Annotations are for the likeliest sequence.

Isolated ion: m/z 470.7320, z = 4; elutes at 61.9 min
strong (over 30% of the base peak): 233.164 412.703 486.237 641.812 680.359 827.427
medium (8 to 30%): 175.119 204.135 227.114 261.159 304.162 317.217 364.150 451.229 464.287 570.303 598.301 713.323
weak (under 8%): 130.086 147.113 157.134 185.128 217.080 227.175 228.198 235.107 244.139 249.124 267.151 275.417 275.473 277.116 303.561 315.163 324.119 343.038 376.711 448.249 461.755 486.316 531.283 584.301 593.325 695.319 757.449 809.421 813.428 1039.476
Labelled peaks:
ion	m/z
y1	175.119
b2-NH3	227.114
b2	244.139
FE-CO internal	249.124
b7+++	275.473
FE internal	277.116
y2	304.162
b7++	412.703
y3	451.229
b8++	486.237
b10++	584.301
y4	598.301
b11++	641.812
y5-H2O	695.319
y5	713.323
y8-NH3	1039.476
ID: SRPPDRDFPVDFFER
How sure: confident, 99%
Molecular formula: C85H122N24O25 | Calculated mass: 1878.9013 Da | Precursor mass error: -1.3 ppm | Matched intensity: 45% | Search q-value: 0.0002 | Organism: Bos taurus

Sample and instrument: The sample was obtained from Bos taurus. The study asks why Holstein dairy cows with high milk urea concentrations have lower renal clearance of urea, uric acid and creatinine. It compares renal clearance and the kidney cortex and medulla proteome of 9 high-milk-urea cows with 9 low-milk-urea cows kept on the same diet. The sample: strain: German Holstein; material: kidney cortex and medulla; medium: total mixed ration, 15% crude protein. The protein sample was treated with trypsin for digestion. The instrument was Q Exactive HF.